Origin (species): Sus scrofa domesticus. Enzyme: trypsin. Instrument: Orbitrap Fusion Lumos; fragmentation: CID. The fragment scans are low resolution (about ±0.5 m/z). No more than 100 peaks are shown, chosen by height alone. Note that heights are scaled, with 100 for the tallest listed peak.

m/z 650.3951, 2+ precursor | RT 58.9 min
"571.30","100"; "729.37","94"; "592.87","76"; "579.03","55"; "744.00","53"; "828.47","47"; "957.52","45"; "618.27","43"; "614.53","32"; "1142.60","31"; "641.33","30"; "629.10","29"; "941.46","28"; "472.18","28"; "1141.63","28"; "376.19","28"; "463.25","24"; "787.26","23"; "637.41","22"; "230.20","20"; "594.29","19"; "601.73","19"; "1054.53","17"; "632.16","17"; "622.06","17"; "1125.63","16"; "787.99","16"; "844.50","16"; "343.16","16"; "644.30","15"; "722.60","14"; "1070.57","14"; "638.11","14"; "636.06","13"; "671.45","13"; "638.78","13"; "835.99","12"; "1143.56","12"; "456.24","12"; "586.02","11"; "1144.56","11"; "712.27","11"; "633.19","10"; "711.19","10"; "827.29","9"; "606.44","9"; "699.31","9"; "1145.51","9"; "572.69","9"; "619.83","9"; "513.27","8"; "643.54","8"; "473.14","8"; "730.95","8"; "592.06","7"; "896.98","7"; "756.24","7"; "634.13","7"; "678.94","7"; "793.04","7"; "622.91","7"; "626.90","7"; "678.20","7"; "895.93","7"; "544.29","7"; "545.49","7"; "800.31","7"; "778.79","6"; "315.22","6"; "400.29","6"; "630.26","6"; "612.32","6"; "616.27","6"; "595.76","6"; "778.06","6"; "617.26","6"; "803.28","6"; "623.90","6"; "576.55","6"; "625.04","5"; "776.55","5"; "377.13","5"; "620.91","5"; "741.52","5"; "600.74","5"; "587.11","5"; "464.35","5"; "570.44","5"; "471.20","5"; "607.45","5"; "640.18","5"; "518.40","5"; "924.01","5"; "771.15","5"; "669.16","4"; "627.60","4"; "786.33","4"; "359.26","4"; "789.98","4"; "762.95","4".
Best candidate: (tmt)-IIDQELLAR
How sure: 99%
Elemental formula: C55[13C]4H103N14[15N]O17
Theoretical neutral mass: 1298.7761 Da
Precursor error: -0.3 ppm
Explained intensity: 31%
Backbone bonds with an ion: 8 of 8
Measured neutral mass: 1298.776 Da
Order not shown by the fragments: none
Identified fragments: 315.22: a(1) | 343.16: b(1) | 359.26: y(3) | 456.24: b(2) | 472.18: y(4) | 473.14: y(4) isotope | 571.30: b(3) | 641.33: p-H2O^2+ | 699.31: b(4) | 729.37: y(6) | 828.47: b(5) | 844.50: y(7) | 941.46: b(6) | 957.52: y(8) | 1054.53: b(7) | 1125.63: b(8)